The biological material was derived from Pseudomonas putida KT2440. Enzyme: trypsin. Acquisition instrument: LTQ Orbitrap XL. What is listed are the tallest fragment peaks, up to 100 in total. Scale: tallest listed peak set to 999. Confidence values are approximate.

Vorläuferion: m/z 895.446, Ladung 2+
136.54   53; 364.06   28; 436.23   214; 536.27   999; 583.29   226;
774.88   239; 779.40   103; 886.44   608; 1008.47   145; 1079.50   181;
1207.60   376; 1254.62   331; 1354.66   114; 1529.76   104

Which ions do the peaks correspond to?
{"y4": 536.27, "y6": 779.40, "y8": 1008.47, "y9": 1079.50, "y10": 1207.60, "y11": 1354.66, "y13^2": 774.88, "b4": 436.23, "b5": 583.29, "b11": 1254.62, "p-H2O^2": 886.44}

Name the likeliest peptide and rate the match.
LQGHFKANDKDHHSR (prob. 99%)

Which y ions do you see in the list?
y4, y6, y8, y9, y10, y11 and y13.